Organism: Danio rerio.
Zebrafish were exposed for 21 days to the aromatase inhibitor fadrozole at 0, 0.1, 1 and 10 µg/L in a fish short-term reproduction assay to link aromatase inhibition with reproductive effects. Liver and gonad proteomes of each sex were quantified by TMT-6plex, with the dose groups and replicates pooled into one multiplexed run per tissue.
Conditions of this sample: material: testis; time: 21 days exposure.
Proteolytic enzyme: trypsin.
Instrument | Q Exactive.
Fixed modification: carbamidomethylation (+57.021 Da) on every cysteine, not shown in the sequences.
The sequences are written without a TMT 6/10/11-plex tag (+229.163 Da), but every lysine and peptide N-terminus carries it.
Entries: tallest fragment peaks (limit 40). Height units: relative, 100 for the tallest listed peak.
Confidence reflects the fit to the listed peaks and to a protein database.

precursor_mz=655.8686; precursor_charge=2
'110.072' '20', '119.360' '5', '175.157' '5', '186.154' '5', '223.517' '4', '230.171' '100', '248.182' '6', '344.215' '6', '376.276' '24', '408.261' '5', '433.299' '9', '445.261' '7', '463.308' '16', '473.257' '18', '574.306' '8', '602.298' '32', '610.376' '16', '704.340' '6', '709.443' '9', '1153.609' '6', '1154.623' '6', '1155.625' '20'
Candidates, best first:
* NEEVFSK, 0.99
Modified residues: only the fixed ones
Share of listed intensity explained: 71%
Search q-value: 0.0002
What each peak is: y1 +K 376.276 | y2 +S 463.308 | y3 +F 610.376 | y4 +V 709.443 | b1 +N 344.215 | b2 +E 473.257 | b3 +E 602.298 | a2 445.261 | a3 574.306 | tag ion 230.171